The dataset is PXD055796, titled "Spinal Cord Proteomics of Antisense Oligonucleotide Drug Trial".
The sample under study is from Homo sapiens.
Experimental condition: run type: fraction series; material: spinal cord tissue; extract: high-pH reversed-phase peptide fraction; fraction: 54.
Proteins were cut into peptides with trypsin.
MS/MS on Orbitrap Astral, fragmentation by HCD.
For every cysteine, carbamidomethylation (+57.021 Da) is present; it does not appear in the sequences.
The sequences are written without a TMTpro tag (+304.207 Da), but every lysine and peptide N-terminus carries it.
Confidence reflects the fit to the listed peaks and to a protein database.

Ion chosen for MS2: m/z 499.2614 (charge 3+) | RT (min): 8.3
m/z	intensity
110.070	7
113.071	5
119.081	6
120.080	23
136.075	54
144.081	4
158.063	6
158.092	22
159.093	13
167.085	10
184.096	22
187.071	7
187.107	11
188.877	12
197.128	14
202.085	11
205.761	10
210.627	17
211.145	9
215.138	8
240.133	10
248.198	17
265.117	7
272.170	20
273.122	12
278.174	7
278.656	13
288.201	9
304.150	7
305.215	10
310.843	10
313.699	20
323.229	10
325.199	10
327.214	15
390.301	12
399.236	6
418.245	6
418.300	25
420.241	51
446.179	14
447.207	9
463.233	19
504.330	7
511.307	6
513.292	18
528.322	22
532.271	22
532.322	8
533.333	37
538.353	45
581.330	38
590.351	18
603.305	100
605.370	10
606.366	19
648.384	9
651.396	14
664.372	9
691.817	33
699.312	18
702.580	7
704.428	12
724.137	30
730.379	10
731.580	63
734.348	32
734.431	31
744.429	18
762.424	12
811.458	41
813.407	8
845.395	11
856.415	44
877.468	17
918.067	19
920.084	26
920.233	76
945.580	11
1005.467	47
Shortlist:
  DLTQMADELR, confident
Elemental formula: C56[13C]7H107N15[15N]2O22S
Calculated mass: 1494.7673 Da
Precursor mass error: -3.3 ppm
Protein match: N-alpha-acetyltransferase 10 (NAA10, P41227)
Location: 150-159
Organism: Homo sapiens
Precursor neutral mass: 1494.762 Da
Annotation: 158.092 y1-NH3; 288.201 y2; 305.215 cleaved tag; 399.236 y3-H2O; 420.241 b1; 532.271 y4; 533.333 b2; 603.305 y5; 734.348 y6; 734.431 a4; 744.429 b4-H2O; 762.424 b4; 845.395 y7-NH3